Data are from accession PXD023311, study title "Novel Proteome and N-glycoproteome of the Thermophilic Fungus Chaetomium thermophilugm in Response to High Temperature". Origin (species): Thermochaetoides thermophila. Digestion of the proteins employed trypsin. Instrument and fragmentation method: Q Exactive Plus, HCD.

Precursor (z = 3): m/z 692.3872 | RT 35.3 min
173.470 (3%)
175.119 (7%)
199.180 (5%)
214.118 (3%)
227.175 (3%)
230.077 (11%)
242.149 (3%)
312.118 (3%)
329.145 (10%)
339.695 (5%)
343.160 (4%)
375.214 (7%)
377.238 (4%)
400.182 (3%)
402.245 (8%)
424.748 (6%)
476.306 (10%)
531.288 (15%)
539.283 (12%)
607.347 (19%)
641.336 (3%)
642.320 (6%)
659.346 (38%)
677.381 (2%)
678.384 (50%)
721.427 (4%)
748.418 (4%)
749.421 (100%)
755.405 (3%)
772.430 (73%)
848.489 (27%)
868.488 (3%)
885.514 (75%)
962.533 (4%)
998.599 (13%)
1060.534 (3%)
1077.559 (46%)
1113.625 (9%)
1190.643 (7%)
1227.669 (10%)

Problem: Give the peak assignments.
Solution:
| m/z | ion |
|---|---|
| 749.421 | b_5 |
| 885.514 | y_7 |
| 772.430 | y_6 |
| 678.384 | b_4 |
| 1077.559 | b_8 |
| 659.346 | y_5 |
| 848.489 | b_6 |
| 607.347 | b_3 |
| 531.288 | y_4 |
| 998.599 | y_8 |
| 230.077 | ND internal |
| 329.145 | VND internal |
| 1227.669 | y_10 |
| 476.306 | b_2 |
| 1113.625 | y_9 |
| 402.245 | y_3 |
| 175.119 | y_1 |
| 1190.643 | b_9 |
| 642.320 | y_5-NH3 |
| 199.180 | II-CO internal |
| 343.160 | NDI internal |
| 377.238 | b_1 |
| 962.533 | b_7 |
| 721.427 | a_5 |
| 214.118 | VN internal |
| 868.488 | y_7-NH3 |
| 400.182 | AVND internal |
| 1060.534 | b_8-NH3 |
| 641.336 | y_5-H2O |
| 755.405 | y_6-NH3 |
| 242.149 | IQ internal |
| 227.175 | II internal |

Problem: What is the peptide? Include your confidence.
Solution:
  (tmt)-FVMAAVNDIIIQENLR (confidence 99%)

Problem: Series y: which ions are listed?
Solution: y1, y3, y4, y5, y6, y7, y8, y9 and y10.

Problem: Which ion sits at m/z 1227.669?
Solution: Assignment for m/z 1227.669: y_10, i.e. the last 10 residues (NDIIIQENLR), charge 1+.